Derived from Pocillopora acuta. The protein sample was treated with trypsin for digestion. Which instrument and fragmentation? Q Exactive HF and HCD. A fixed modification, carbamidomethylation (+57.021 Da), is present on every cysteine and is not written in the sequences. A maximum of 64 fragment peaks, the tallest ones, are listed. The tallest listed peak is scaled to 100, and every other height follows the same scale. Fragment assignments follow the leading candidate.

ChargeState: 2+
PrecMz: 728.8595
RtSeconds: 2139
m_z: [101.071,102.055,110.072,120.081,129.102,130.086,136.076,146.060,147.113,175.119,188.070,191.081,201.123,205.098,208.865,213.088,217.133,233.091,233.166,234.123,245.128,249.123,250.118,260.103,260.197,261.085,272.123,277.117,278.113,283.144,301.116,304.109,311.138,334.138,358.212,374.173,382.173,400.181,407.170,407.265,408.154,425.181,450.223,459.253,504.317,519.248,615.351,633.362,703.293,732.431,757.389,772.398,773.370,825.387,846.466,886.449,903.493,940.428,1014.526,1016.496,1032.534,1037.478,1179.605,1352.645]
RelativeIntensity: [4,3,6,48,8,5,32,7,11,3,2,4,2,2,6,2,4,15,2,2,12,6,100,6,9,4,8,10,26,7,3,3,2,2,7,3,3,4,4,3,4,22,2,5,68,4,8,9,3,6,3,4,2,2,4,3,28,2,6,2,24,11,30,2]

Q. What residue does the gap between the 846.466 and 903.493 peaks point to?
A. The difference is 57.027, which corresponds to glycine (G), residue mass 57.021.

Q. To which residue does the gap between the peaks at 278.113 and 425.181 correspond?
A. Observed difference: 147.068. Matching residue: phenylalanine (F). Residue mass: 147.068.

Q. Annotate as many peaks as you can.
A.
147.113: y1
260.197: y2
407.265: y3
504.317: y4
633.362: y5
732.431: y6
846.466: y7
903.493: y8
1032.534: y9
1179.605: y10
278.113: b2
425.181: b3
129.102: y1-H2O
130.086: y1-NH3
615.351: y5-H2O
1014.526: y9-H2O
260.103: b2-H2O
261.085: b2-NH3
407.170: b3-H2O
408.154: b3-NH3
250.118: a2
217.133: internal-PF-CO
245.128: internal-PF
249.123: internal-FE-CO
277.117: internal-FE
283.144: internal-YF-CO
301.116: internal-EGN
311.138: internal-YF
334.138: internal-FEG
358.212: internal-PFI
374.173: internal-EPF
400.181: internal-EGNV
102.055: immonium E
120.081: immonium F
136.076: immonium Y

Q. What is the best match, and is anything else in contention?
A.
  NYFEGNVEPFIK, probability 0.99

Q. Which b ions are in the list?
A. b2 and b3.

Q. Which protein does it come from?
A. Protein disulfide-isomerase (pdam_00000763, A0A3M6TV91, Pocillopora damicornis), residues 341 to 352.

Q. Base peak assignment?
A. Assignment for m/z 250.118: a2, i.e. the first 2 residues (NY), charge 1+, minus CO.

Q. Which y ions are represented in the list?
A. y1, y2, y3, y4, y5, y6, y7, y8, y9 and y10.